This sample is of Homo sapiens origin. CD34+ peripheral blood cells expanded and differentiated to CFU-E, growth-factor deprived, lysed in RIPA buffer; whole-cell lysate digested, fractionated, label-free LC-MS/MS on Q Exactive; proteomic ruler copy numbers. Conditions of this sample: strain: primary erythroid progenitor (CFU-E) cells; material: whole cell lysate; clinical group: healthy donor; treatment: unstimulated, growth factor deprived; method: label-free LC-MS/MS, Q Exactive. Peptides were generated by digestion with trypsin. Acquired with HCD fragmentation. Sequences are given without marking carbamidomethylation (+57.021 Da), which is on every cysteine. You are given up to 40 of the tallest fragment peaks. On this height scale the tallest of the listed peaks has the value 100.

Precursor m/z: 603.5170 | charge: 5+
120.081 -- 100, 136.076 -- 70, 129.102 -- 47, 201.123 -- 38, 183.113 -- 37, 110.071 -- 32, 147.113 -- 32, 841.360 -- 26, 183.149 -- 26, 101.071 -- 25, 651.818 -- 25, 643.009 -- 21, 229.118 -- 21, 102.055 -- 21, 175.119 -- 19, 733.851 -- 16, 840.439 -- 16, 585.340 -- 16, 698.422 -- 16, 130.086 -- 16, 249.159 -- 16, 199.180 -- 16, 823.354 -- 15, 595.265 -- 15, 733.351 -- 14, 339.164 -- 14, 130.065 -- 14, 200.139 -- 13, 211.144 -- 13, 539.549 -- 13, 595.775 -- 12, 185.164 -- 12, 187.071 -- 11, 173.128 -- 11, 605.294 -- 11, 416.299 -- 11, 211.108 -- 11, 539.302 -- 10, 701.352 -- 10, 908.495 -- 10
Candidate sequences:
- EVQMHSFPLQFTLHCALLANKTDLAK selected as M+1 (60%)
Identified fragments:
120.081: imm. F
129.102: y1-H2O
201.123: a2
110.071: imm. H
147.113: y1
841.360: b7-H2O
101.071: imm. Q
229.118: b2
102.055: a1
130.086: y1-NH3
339.164: b3-H2O
200.139: y2-H2O
211.108: b2-H2O
908.495: y16^2+